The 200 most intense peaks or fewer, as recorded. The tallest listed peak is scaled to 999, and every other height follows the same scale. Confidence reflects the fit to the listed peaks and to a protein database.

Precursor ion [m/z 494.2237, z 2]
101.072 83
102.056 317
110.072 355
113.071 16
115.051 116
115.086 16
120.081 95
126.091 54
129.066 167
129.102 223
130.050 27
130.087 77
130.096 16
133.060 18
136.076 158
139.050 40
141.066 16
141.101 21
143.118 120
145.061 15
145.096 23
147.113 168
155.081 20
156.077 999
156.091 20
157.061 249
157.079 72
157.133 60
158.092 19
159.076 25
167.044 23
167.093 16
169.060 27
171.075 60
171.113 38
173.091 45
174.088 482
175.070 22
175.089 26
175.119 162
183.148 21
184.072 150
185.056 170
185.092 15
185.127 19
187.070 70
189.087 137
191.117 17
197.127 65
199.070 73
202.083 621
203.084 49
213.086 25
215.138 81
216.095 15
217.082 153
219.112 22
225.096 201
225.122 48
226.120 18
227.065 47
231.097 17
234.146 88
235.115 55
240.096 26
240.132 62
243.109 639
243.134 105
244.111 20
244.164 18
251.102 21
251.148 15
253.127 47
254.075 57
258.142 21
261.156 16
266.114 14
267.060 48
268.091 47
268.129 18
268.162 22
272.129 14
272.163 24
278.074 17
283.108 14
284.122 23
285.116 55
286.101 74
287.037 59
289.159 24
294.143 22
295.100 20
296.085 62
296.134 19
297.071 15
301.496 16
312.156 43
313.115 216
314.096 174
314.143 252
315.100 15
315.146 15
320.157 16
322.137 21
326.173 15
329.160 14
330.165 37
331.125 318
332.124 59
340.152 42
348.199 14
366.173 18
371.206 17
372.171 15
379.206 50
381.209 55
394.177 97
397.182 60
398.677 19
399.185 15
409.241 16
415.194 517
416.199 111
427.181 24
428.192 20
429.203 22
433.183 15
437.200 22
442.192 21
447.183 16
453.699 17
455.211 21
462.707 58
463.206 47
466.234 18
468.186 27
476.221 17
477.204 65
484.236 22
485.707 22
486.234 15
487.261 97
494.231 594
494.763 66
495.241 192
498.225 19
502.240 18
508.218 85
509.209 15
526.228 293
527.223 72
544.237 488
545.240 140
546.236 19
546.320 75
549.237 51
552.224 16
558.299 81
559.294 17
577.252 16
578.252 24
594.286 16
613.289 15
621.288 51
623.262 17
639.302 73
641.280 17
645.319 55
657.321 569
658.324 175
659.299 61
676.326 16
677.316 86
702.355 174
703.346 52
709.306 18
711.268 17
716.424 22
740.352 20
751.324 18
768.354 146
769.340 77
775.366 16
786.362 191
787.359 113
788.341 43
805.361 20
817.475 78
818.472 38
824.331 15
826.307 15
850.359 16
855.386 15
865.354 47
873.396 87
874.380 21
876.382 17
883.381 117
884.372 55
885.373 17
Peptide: NSELETASH
How sure: 0.99
Other contenders: none close
Modified residues: none | Chemical formula: C39H62N12O18 | Calculated monoisotopic mass: 986.4305 Da | Error: +2.4 ppm | Intensity explained: 56% | Bond coverage: 8 of 8 | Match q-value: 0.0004
Peaks accounted for:
102.056 imm E
110.072 imm H
141.066 int. AS-H2O
145.096 int. TA-CO
155.081 int. TA-H2O
156.077 y1
157.079 y1+i
159.076 int. AS
173.091 int. TA
174.088 a2
175.089 a2+i
184.072 b2-H2O
185.056 b2-NH3
189.087 int. SE-CO
199.070 int. SE-H2O
202.083 b2
203.084 b2+i
213.086 int. ET-H2O
215.138 int. EL-CO
217.082 int. SE
225.096 y2-H2O
225.122 int. EL-H2O
231.097 int. ET
243.109 y2
243.134 int. EL
244.111 y2+i
296.134 y3-H2O
312.156 int. SEL-H2O
313.115 b3-H2O
314.096 b3-NH3
314.143 y3
315.100 b3-NH3+i
315.146 y3+i
320.157 y6-H2O²⁺
330.165 int. SEL
331.125 b3
397.182 y4-H2O
415.194 y4
416.199 y4+i
427.181 b4-NH3
428.192 y8-H2O²⁺
437.200 y8²⁺
485.707 prec-NH3²⁺
526.228 y5-H2O
544.237 y5
545.240 y5+i
657.321 y6
658.324 y6+i
768.354 y7-H2O
786.362 y7
787.359 y7+i
855.386 y8-H2O
873.396 y8

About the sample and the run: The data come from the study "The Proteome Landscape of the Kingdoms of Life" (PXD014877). The protease here was trypsin. Spectra were acquired by HCD fragmentation; the instrument was Q Exactive.